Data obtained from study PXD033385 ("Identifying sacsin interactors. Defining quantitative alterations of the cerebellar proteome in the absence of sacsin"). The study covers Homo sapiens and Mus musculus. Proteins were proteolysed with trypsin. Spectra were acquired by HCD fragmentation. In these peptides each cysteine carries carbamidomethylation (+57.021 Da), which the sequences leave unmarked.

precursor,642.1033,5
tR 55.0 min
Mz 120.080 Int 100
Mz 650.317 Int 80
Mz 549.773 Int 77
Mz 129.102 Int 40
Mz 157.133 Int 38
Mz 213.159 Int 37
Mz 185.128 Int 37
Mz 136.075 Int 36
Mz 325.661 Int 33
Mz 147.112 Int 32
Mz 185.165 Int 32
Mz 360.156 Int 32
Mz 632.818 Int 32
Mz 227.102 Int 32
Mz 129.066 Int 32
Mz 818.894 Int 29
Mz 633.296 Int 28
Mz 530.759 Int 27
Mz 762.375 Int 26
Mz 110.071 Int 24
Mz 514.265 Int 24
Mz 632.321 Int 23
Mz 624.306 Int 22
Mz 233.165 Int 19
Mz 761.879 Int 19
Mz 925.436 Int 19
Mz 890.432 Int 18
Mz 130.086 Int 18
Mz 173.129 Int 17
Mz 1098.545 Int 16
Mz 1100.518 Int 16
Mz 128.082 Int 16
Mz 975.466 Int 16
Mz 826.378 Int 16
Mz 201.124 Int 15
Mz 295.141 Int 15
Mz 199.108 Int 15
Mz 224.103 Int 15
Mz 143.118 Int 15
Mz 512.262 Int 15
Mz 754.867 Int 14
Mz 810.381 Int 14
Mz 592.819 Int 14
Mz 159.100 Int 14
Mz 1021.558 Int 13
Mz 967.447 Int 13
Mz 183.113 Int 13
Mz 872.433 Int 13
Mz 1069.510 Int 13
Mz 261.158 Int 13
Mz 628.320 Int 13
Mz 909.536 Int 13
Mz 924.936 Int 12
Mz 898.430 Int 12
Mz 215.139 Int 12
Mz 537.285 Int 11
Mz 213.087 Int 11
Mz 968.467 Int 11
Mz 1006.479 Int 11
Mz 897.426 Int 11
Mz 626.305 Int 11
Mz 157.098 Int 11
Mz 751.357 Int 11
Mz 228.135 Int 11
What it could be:
#1 GAGGALFVHRDTPENNPDTPFDFTPENYK - high
Formula: C143H204N38O47; Cleavages seen: 9 of 28; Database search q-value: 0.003; Precursor neutral mass: 3205.480 Da
Labelled peaks: immonium H (110.071); immonium F (120.080); b_2 (129.066); y_1-H2O (129.102); y_1-NH3 (130.086); immonium Y (136.075); y_1 (147.112); y_5 2+ (325.661); int(PFD) (360.156); y_5-NH3 (633.296); y_5 (650.317); y_6 (751.357); b_15 2+ (761.879); b_15 2+ isotope (762.375); b_16-NH3 2+ (810.381); b_16 2+ (818.894); y_7 (898.430); b_18 2+ (924.936); b_18 2+ isotope (925.436); b_19 2+ (975.466)